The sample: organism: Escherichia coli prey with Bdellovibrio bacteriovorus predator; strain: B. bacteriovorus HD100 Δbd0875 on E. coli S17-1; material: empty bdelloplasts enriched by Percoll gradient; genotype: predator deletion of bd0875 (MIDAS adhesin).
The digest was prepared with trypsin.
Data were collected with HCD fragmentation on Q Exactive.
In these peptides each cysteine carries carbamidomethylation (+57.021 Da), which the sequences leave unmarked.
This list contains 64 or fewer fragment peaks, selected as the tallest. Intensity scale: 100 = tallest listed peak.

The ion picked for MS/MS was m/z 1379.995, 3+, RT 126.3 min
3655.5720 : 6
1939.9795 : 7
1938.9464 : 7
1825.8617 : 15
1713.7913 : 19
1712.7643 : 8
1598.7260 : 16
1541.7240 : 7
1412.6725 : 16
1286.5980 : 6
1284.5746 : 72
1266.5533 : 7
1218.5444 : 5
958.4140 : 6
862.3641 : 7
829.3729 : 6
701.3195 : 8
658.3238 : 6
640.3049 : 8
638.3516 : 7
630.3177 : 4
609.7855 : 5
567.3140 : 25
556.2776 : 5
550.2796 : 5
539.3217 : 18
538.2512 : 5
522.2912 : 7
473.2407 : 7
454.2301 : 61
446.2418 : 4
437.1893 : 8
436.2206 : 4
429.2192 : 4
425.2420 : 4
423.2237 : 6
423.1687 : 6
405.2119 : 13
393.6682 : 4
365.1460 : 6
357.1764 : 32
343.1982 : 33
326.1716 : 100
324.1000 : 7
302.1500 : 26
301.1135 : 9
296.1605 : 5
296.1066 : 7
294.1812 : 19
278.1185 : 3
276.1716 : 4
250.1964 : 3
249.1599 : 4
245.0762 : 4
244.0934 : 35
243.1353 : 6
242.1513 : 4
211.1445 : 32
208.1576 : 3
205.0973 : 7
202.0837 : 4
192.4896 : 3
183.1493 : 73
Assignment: GFPIDQLATDSNYLEVCYILLNGEKPTQEQYDEFK [90%]
Molecular formula: C186H277N43O62S | Share of listed intensity explained: 59% | Backbone bonds with an ion: 16 of 34 | Order not shown by the fragments: G1-F2, I4-Q6, L7-I19, P26-Q28, F34-K35
Peaks accounted for: internal PID = 326.1716, y10 = 1284.5746, internal PIDQ = 454.2301, internal IDQ = 357.1764, b3 = 302.1500, internal PIDQL = 567.3140, y2 = 294.1812, y13 = 1598.7260, y11 = 1412.6725, y15 = 1825.8617, y3-18 = 405.2119, internal NGE = 301.1135, y14 = 1712.7643, b6-18 = 640.3049, y5 = 701.3195, y16 = 1938.9464, internal FPID = 473.2407, y12 = 1541.7240, b2 = 205.0973, internal PIDQLA = 638.3516, y10-18 = 1266.5533, y3 = 423.2237, internal SNY = 365.1460, y7 = 958.4140, y6 = 829.3729, b6 = 658.3238, internal VCY = 423.1687, y4 = 538.2512, y2-18 = 276.1716